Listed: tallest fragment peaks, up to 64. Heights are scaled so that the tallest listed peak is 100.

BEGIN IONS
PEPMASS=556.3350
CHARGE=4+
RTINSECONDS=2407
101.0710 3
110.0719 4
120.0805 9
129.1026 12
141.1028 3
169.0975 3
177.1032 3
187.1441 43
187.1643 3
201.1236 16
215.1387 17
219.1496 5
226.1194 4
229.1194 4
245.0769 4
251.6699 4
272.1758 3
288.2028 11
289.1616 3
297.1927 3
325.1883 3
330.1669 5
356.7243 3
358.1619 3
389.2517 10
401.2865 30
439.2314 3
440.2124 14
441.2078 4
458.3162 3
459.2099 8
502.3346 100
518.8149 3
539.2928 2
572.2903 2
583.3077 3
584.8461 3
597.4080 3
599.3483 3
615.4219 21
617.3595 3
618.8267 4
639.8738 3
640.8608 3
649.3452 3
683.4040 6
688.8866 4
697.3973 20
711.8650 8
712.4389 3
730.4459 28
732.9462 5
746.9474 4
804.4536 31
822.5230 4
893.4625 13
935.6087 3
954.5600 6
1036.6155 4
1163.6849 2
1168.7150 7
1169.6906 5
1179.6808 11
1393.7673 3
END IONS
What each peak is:
y2 +RI	288.2028
y3 +I	401.2865
y4 +T	502.3346
y4 2+	251.6699
y5 +I	615.4219
y6 +D	730.4459
b2 +TI	215.1387
b3 +D	330.1669
b4 +E	459.2099
b5 +L	572.2903
b10	1168.7150
b10 2+	584.8461
b13 2+ +PAG	697.3973
b14 2+ +V	746.9474
b15 2+ +D	804.4536
y5-H2O	597.4080
y6-H2O	712.4389
y6-H2O 2+	356.7243
y10-H2O	1036.6155
y10-H2O 2+	518.8149
b13-NH3 2+	688.8866
a2	187.1441
PA-CO internal	141.1028
PA internal	169.0975
ID-CO internal	201.1236
PAG internal	226.1194
ID internal	229.1194
DE internal	245.0769
NLP internal	325.1883
IDE internal	358.1619
PAGVD internal	440.2124
Match: TIDELKKLNLPAGVDITIRI
Estimated confidence: very high
Formula: C100H176N26O30
Precursor error: +2.8 ppm
Share of listed intensity explained: 72%
Backbone bonds with an ion: 11 of 19
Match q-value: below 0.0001
Residues whose order the peaks leave open: T1-I2, K6-L10, P11-G13, R19-I20

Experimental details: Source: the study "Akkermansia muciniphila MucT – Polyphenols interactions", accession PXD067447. Species: Akkermansia muciniphila ATCC BAA-835. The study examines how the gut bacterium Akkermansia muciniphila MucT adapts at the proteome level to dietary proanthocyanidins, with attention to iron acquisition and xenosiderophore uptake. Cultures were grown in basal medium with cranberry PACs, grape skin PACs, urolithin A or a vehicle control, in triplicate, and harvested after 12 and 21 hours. The sample: strain: MucT (ATCC BAA-835); material: cells; medium: basal medium; treatment: vehicle control; time: 21 h. Peptides were produced with trypsin as the protease. The spectra come from Orbitrap Exploris 480, and fragmentation was by HCD.